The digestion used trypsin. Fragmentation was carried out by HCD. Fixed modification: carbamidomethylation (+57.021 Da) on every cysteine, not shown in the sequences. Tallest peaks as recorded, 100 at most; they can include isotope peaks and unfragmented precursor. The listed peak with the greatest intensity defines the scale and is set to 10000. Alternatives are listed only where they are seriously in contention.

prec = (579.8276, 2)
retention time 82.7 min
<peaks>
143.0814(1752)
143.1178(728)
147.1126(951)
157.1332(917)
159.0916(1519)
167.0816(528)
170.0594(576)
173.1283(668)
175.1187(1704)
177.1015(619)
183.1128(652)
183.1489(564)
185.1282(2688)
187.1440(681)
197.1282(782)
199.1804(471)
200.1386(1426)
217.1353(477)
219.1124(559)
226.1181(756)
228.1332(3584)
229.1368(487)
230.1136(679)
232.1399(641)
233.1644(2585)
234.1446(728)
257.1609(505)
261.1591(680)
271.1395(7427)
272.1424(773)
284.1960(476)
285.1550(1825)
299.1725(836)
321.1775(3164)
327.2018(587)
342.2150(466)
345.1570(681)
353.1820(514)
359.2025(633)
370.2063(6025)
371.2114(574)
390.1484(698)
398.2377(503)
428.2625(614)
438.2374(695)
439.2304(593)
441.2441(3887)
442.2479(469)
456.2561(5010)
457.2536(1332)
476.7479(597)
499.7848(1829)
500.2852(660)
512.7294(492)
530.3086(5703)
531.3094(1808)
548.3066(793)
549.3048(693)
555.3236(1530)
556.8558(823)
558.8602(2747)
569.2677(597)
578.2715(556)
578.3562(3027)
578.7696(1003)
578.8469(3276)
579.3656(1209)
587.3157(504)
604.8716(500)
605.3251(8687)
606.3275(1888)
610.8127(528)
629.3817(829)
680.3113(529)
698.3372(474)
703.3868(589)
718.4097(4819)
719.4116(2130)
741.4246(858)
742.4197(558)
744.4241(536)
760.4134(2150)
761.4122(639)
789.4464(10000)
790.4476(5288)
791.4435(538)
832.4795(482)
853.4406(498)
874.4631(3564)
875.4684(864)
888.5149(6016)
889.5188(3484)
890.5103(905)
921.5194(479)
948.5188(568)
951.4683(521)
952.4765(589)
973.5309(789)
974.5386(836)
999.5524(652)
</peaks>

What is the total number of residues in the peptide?
11 residues.

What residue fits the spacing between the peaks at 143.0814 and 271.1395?
Gap 128.0581: glutamine (Q), residue mass 128.0586.

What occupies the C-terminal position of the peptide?
K (lysine).

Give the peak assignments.
143.0814 b1+, 147.1126 y1+, 157.1332 int(AL-CO), 185.1282 int(AL), 200.1386 int(QV-CO), 228.1332 int(QV), 229.1368 int(QV) isotope, 234.1446 y2+, 271.1395 b2+, 272.1424 b2+ isotope, 284.1960 int(VAL), 285.1550 int(LGN), 299.1725 int(QVA), 321.1775 y3+, 342.2150 a3+, 353.1820 b3-NH3+, 370.2063 b3+, 371.2114 b3+ isotope, 398.2377 int(LGNI), 441.2441 b4+, 442.2479 b4+ isotope, 499.7848 y10-H2O++, 500.2852 y10-H2O++ isotope, 548.3066 y5+, 587.3157 y6-H2O+, 605.3251 y6+, 606.3275 y6+ isotope, 718.4097 y7+, 719.4116 y7+ isotope, 789.4464 y8+, 790.4476 y8+ isotope, 888.5149 y9+, 889.5188 y9+ isotope, 999.5524 y10-NH3+

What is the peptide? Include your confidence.
1) [+43.0058]-VQVALGNISSK (99%)

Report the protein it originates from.
Dynactin subunit 3 (DCTN3, O75935), residues 40 to 50.

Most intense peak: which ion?
The peak at m/z 789.4464 is y8+: the last 8 residues (ALGNISSK), charge 1+.

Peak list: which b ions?
b1, b2, b3 and b4.

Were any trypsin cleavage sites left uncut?
None were missed.